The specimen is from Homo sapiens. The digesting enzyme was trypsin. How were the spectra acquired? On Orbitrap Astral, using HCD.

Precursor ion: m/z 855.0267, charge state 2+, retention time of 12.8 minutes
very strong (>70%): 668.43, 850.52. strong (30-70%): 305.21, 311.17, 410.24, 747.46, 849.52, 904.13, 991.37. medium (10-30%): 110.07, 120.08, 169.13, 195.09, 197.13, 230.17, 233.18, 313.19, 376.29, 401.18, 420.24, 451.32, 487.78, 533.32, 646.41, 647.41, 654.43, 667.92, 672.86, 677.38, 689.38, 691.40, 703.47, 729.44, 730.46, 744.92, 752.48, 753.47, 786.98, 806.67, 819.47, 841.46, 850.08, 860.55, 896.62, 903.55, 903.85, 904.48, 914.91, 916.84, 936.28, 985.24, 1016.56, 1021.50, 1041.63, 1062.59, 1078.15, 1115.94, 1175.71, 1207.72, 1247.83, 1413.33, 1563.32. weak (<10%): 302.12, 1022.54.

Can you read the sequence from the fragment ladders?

The precursor appears at m/z 855.0267 with charge 2+; its neutral mass is 1708.039 Da.

Here is the y series, read from the C-terminus and starting from water plus a proton (19.018):
y1 451.32: +432.30 = K(+304.21)
y? 752.48: +301.16 = a gap, left open
y? 849.52: +97.04 = P
From the last y ion to the intact peptide (MH+): 859.53 = a gap, left open

b series, N-terminal end first, starting from the mass of a proton (1.007):
b1 420.24: +419.23 = D with the terminal +304.21
b2 533.32: +113.08 = L/I
b3 646.41: +113.09 = L/I
b4 747.46: +101.05 = T
b5 860.55: +113.09 = L/I

Reading, N- to C-terminus: (tmtpro)-DLLTLP<301.16>K(tmtpro) (unresolved stretches are given as masses). Leu and Ile weigh the same, so both are written L.

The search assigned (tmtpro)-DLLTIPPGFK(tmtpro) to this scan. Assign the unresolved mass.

301.16: PGF, 301.143 by calculation
Peptide mass: 1708.042 Da (calculated).

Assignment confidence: 0.99
Fragment annotation:
y1: 451.32
y4: 752.48
y5: 849.52
b1: 420.24
b2: 533.32
b3: 646.41
b4: 747.46
b5: 860.55
b4-H2O: 729.44
immonium F: 120.08